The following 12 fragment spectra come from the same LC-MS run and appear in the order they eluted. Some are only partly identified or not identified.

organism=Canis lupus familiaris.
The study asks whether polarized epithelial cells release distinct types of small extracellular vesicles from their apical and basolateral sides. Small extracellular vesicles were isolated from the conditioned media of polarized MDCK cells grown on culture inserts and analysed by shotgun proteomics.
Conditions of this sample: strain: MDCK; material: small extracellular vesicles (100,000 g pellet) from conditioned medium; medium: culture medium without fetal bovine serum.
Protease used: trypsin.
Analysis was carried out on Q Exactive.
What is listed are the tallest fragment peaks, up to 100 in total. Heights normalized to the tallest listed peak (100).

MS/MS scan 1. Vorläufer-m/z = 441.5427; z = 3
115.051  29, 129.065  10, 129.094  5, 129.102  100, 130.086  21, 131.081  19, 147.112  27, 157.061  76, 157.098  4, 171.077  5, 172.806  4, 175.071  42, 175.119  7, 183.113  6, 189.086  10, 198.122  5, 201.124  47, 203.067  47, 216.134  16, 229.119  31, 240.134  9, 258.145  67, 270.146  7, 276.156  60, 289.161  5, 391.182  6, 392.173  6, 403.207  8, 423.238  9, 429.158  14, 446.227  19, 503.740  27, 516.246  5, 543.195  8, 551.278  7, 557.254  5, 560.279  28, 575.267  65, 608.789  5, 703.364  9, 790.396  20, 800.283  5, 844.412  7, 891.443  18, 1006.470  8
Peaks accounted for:
y(1)-H2O 129.102
y(1)-NH3 130.086
y(1) 147.112
int(TS-H2O) 171.077
a(2) 175.071
int(TS) 189.086
int(DL-CO) 201.124
b(2) 203.067
int(SK) 216.134
int(DL) 229.119
y(2)-H2O 258.145
y(2) 276.156
y(3) 391.182
y(8)^2+ 446.227
y(9)^2+ 503.740
y(10)-H2O^2+ 551.278
y(5)-H2O 557.254
y(10)^2+ 560.279
y(5) 575.267
y(11)-H2O^2+ 608.789
y(6) 703.364
y(7) 790.396
b(8) 844.412
y(8) 891.443
y(9) 1006.470
Leading candidate: SDLDTSKPSDEK via the M+1 peak [firm, 99%]

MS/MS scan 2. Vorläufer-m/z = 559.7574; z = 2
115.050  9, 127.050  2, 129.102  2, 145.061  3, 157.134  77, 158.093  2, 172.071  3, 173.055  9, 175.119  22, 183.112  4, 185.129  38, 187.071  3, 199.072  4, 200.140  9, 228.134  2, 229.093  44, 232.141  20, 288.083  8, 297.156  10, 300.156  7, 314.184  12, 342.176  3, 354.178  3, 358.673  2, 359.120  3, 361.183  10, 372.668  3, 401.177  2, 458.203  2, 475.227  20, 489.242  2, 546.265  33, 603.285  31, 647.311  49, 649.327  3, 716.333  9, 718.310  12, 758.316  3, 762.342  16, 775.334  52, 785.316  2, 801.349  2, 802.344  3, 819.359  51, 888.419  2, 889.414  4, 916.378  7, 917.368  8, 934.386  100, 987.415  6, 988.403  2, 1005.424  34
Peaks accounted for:
int(N(deam)G-CO) 145.061
a(2) 157.134
y(1)-NH3 158.093
int(N(deam)G) 173.055
y(1) 175.119
b(2) 185.129
int(AN(deam)) 187.071
y(2) 232.141
int(N(deam)GD) 288.083
b(3) 300.156
int(AN(deam)GD) 359.120
y(3) 361.183
y(7)-H2O^2+ 372.668
y(8)-H2O^2+ 401.177
y(4)-NH3 458.203
y(4) 475.227
y(5) 546.265
y(6) 647.311
y(7) 762.342
y(8)-H2O 801.349
y(8) 819.359
y(9)-H2O 916.378
y(9)-NH3 917.368
y(9) 934.386
y(10)-H2O 987.415
y(10)-NH3 988.403
y(10) 1005.424
Leading candidate: LAN(deam)GDTANEGR [firm, 99%]

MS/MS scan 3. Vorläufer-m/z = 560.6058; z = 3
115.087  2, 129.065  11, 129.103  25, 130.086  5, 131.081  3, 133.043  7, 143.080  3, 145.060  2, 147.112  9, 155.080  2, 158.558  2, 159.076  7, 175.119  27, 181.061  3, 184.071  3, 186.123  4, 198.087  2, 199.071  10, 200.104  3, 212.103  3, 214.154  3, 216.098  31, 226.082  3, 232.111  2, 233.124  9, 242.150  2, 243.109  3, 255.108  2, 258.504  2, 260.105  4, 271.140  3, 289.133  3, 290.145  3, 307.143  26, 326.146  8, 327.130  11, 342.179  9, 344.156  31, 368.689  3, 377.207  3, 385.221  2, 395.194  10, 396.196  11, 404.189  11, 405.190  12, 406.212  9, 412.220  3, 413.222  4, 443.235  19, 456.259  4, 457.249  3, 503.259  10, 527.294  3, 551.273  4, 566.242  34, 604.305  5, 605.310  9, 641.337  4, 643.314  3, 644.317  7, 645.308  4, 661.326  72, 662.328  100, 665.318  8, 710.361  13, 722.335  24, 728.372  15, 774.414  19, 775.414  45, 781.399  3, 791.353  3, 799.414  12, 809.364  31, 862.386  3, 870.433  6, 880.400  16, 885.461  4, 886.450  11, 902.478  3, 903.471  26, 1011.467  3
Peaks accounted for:
y(1)-H2O 129.103
y(1)-NH3 130.086
imm. C(cam) 133.043
y(1) 147.112
b(2) 186.123
int(GSA-H2O) 198.087
int(AGA) 200.104
int(GSA) 216.098
int(AGAA) 271.140
y(2)-H2O 289.133
y(2) 307.143
b(5) 385.221
y(7)^2+ 405.190
y(3) 406.212
b(6) 456.259
b(7) 527.294
y(4) 566.242
b(9) 641.337
y(5) 665.318
b(10)-H2O 710.361
y(6) 722.335
b(10) 728.372
b(11)-H2O 781.399
y(7)-H2O 791.353
b(11) 799.414
y(7) 809.364
y(8)-H2O 862.386
b(12) 870.433
y(8) 880.400
Leading candidate: GKAGAAAGGSAASGVC(cam)VC(cam)K via the M+1 peak [firm, 99%]

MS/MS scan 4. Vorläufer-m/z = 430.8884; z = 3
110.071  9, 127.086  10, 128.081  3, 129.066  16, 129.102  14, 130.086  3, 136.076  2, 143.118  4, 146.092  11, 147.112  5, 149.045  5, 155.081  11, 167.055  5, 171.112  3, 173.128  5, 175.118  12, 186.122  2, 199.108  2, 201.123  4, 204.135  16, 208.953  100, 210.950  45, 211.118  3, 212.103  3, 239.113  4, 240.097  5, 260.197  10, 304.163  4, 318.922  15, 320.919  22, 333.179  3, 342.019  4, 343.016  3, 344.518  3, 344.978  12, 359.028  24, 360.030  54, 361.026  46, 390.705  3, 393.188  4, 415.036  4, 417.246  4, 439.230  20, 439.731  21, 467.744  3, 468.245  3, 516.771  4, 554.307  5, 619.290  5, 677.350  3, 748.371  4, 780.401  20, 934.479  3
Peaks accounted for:
imm. H 110.071
y(1) 175.118
b(2)-H2O 239.113
b(2)-NH3 240.097
y(2) 304.163
y(9)^3+ 344.518
y(6)^2+ 390.705
b(4)-H2O 393.188
y(3) 417.246
y(7)^2+ 439.230
y(7)^2+ iso1 439.731
y(8)^2+ 467.744
y(8)^2+ iso1 468.245
y(4) 554.307
y(6) 780.401
y(8) 934.479
Leading candidate: QQPGPPEHLER via the M+3 peak [firm, 99%]

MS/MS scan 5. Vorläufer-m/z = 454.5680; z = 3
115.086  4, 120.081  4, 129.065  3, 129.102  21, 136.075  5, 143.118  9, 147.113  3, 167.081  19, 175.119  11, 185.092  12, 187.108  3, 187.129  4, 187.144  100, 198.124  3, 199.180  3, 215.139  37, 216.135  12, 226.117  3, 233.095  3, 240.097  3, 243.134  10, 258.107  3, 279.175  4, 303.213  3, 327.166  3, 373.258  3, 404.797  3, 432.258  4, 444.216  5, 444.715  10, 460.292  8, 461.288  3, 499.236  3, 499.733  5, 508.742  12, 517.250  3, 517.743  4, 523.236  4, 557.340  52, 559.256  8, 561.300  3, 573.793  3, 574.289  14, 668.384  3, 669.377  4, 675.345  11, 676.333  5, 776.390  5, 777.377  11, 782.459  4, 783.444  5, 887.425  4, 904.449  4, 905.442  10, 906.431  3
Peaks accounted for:
y(1)-H2O 129.102
y(1) 147.113
a(2) 187.144
b(2) 215.139
int(IE) 243.134
y(2) 303.213
y(3) 432.258
y(7)-H2O^2+ 444.216
y(7)-NH3^2+ 444.715
y(8)-H2O^2+ 508.742
y(8)^2+ 517.743
y(4) 561.300
y(9)^2+ 574.289
y(5) 675.345
y(6) 776.390
y(7)-H2O 887.425
y(7) 905.442
Leading candidate: TLIEQ(deam)TNEERK [tentative, 55%]; or TLIEQTN(deam)EERK [speculative, 35%]
The site of the modification is ambiguous.

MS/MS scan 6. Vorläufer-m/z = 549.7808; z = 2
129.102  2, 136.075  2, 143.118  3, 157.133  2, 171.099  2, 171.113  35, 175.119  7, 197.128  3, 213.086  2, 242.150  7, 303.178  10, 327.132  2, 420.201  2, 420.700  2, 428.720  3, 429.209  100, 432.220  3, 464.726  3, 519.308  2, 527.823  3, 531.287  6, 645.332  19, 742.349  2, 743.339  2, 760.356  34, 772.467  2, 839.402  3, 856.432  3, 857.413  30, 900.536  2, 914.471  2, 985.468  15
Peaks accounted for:
a(2) 143.118
b(2) 171.113
y(1) 175.119
int(PN(deam)) 213.086
b(3) 242.150
y(2) 303.178
int(PN(deam)N) 327.132
y(7)-H2O^2+ 420.201
y(7)-NH3^2+ 420.700
y(7)^2+ 429.209
y(3) 432.220
y(8)^2+ 464.726
y(4) 531.287
y(5) 645.332
y(6)-H2O 742.349
y(6)-NH3 743.339
y(6) 760.356
y(7)-H2O 839.402
y(7) 857.413
y(9) 985.468
Leading candidate: IGAPN(deam)NVEQR [firm, 98%]

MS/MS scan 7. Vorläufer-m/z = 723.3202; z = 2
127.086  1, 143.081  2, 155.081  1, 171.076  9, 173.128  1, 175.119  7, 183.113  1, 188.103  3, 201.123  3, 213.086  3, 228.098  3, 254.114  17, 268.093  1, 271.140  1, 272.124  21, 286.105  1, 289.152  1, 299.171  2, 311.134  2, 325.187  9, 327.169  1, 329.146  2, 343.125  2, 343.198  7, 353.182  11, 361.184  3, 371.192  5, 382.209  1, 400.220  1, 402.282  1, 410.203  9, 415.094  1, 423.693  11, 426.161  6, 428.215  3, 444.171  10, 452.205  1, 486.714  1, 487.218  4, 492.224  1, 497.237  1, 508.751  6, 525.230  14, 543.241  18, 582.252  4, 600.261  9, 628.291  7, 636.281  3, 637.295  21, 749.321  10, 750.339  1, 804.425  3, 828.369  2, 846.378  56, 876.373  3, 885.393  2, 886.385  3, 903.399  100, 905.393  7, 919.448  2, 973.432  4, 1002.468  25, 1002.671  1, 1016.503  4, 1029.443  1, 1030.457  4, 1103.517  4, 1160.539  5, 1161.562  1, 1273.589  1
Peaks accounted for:
int(GP-CO) 127.086
int(P(ox)G-CO) 143.081
int(GP) 155.081
int(P(ox)G) 171.076
int(TV-CO) 173.128
y(1) 175.119
int(TV-H2O) 183.113
int(TV) 201.123
int(P(ox)GT-H2O) 254.114
b(3)-H2O 268.093
int(P(ox)GT) 272.124
b(3) 286.105
b(4) 343.125
y(3) 361.184
int(P(ox)GTV) 371.192
y(8)^2+ 423.693
b(5)-H2O 426.161
int(P(ox)GTVG) 428.215
b(5) 444.171
y(9)^2+ 452.205
y(4) 492.224
b(6)-H2O 525.230
b(6) 543.241
b(7)-H2O 582.252
b(7) 600.261
y(13)-H2O^2+ 628.291
y(6) 636.281
y(13)^2+ 637.295
y(7) 749.321
y(8)-H2O 828.369
y(8) 846.378
y(9)-H2O 885.393
y(9) 903.399
y(10) 1002.468
y(11) 1103.517
y(12) 1160.539
y(13) 1273.589
Leading candidate: GDP(ox)GTVGPP(ox)GSMGER [fair, 75%]

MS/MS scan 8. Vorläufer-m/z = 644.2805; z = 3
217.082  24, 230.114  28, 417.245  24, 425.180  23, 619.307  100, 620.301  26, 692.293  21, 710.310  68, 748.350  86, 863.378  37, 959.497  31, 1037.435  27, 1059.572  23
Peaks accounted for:
b(2) 217.082
y(3) 417.245
b(4) 425.180
y(5) 619.307
b(7)-H2O 692.293
b(7) 710.310
y(6) 748.350
y(7) 863.378
y(9) 1037.435
Leading candidate: SEAHPSTPSSSDESDLER [good, 90%]

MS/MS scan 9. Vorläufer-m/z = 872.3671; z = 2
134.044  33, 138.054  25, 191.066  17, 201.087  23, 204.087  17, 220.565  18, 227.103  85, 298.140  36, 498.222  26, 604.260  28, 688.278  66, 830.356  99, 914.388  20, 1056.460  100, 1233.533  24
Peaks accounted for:
y(1) 134.044
y(2) 191.066
int(EA) 201.087
int(EP) 227.103
int(PEA) 298.140
int(PEAAE) 498.222
b(6) 604.260
y(7) 688.278
b(8) 830.356
y(9) 914.388
b(10) 1056.460
Leading candidate: KSSGDEPEPEPEAAEGD [good, 85%]

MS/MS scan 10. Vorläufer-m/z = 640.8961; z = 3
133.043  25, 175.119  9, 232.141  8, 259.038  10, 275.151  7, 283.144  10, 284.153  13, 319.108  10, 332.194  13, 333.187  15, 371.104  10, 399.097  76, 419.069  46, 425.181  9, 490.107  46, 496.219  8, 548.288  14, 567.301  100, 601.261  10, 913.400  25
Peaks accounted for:
imm. C(cam) 133.043
y(1) 175.119
y(2) 232.141
b(2) 259.038
y(5)-H2O^2+ 275.151
y(5)^2+ 284.153
int(C(cam)GT) 319.108
y(3) 333.187
b(3) 419.069
b(4) 490.107
y(5) 567.301
y(8) 913.400
Leading candidate: C(pyrocam)DC(cam)AAC(cam)GTEAC(cam)DPHTGR [fair, 75%]

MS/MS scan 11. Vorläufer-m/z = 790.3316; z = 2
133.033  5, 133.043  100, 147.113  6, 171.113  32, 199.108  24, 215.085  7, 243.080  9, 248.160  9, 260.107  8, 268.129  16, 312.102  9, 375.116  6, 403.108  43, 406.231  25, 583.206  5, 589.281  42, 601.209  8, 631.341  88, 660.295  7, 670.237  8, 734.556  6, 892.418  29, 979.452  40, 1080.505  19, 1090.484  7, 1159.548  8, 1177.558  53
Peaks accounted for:
imm. C(cam) 133.043
y(1) 147.113
int(PT-CO) 171.113
int(PT) 199.108
a(2) 215.085
b(2) 243.080
y(2) 248.160
int(VC(cam)) 260.107
a(3) 375.116
b(3) 403.108
y(4) 406.231
b(5)-H2O 583.206
y(12)^2+ 589.281
b(5) 601.209
y(7) 631.341
y(13)-H2O^2+ 660.295
b(6)-H2O 670.237
y(9) 892.418
y(10) 979.452
y(11) 1080.505
y(12)-H2O 1159.548
y(12) 1177.558
Leading candidate: C(pyrocam)VC(cam)PTSTC(cam)PGASATK [fair, 75%]

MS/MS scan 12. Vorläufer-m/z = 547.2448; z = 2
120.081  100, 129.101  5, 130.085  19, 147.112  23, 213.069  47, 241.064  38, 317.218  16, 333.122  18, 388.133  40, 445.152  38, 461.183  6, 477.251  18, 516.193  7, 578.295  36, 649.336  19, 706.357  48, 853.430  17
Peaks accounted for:
imm. F 120.081
y(1)-H2O 129.101
y(1)-NH3 130.085
y(1) 147.112
a(2) 213.069
b(2) 241.064
y(3) 317.218
int(ATC(cam)) 333.122
b(3) 388.133
b(4) 445.152
y(4) 477.251
b(5) 516.193
y(5) 578.295
y(6) 649.336
y(7) 706.357
y(8) 853.430
Leading candidate: C(pyrocam)PFGATC(cam)AVK [fair, 75%]